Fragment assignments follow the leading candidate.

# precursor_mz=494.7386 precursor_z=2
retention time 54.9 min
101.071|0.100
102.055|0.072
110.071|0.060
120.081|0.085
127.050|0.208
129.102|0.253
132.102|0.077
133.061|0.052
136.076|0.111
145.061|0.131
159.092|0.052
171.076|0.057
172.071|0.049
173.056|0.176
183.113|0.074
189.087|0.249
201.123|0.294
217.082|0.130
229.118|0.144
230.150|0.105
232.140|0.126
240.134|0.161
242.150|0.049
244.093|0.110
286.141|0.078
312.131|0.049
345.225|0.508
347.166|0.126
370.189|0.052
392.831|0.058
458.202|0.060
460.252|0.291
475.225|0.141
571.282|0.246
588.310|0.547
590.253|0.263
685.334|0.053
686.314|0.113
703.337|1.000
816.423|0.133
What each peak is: 132.10 -> y1 +I; 345.23 -> y3 +GR; 460.25 -> y4 +D; 588.31 -> y5 +Q; 703.34 -> y6 +D; 816.42 -> y7 +L; 173.06 -> b2 +GD; 286.14 -> b3 +L; 571.28 -> y5-17; 685.33 -> y6-18; 686.31 -> y6-17; 145.06 -> a2; 201.12 -> internal DL-28; 229.12 -> internal DL; 244.09 -> internal DQ; 101.07 -> Q immonium
Rank 1: GDLDQDGRI
Conf.: 0.99
Not ruled out: none in contention
Molecular formula: C39H65N13O17; Theoretical neutral mass: 987.4621 Da; Precursor mass error: +0.5 ppm; From protein: Plastin-2 (LCP1, P13796); Position in protein: 61-69; Measured neutral mass: 987.463 Da; Order taken from the database: G1-D2, G7-R8

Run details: The biological material was derived from Homo sapiens. The sample: material: peripheral blood mononuclear cells; clinical group: acute myeloid leukemia; extract: HLA-bound peptides (immunoprecipitation). Data were acquired on peptides that had not been treated with a protease. The fragments were produced by HCD.